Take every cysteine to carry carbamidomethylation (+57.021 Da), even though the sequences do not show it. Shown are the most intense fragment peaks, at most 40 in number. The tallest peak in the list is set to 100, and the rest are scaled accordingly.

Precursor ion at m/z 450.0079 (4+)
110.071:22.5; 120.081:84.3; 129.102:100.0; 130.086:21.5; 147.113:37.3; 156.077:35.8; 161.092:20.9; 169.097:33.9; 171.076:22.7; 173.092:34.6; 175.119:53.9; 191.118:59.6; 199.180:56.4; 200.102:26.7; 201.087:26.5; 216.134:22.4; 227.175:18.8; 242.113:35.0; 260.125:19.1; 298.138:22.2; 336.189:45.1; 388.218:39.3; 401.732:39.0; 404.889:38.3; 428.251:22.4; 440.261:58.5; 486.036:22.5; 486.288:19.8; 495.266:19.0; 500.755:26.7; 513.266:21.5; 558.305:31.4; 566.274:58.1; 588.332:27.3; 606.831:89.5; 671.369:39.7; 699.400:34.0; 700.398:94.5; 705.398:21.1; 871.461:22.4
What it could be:
1) LLTSAVPAESKPSKPSGK (90%)
PTMs: none; Monoisotopic mass: 1796.0044 Da; Error: -1.0 ppm; Share of listed intensity explained: 44%; Bond coverage: 7 of 17; Measured neutral mass: 1796.002 Da; Residues the ladder does not order: T3-A5, A8-K11, P12-K14, P15-G17
Marked peaks: 129.102 y1-H2O | 130.086 y1-NH3 | 147.113 y1 | 199.180 a2 | 227.175 b2 | 242.113 internal PSG | 260.125 internal TSA | 298.138 internal PAE | 388.218 y4 | 404.889 y12^3+ | 486.288 b5 | 513.266 internal PAESK | 558.305 y11^2+ | 606.831 y12^2+ | 700.398 y7 | 705.398 b14^2+

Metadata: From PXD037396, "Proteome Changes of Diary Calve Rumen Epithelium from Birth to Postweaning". The sample was taken from Bos taurus. Sample conditions: strain: Holstein; material: rumen epithelium. The protease here was trypsin. Instrument: Q Exactive HF (fragmentation by HCD).